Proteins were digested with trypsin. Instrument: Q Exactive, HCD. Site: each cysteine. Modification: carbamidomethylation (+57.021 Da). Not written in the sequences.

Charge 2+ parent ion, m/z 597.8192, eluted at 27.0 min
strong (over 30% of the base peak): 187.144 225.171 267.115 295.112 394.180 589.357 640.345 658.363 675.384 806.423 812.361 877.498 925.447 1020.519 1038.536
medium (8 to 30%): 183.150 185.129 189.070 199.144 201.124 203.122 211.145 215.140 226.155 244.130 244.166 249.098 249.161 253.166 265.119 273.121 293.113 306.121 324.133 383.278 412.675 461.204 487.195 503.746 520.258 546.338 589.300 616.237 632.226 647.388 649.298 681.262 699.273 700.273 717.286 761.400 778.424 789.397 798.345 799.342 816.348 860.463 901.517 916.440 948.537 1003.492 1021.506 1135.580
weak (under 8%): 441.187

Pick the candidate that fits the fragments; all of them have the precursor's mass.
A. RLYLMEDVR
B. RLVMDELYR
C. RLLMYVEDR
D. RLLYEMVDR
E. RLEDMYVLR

Final answer: D, RLLYEMVDR.

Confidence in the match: 0.99
Identified fragments: b2-NH3 at 253.166; y2-NH3 at 273.121; b3 at 383.278; y4 at 520.258; b4 at 546.338; p-NH3^2 at 589.300; a5 at 647.388; y5 at 649.298; b5-NH3 at 658.363; b5 at 675.384; a6 at 778.424; b6-NH3 at 789.397; b6 at 806.423; y6 at 812.361; y7 at 925.447; b8-NH3 at 1003.492; b8 at 1020.519; y8-NH3 at 1021.506; y8 at 1038.536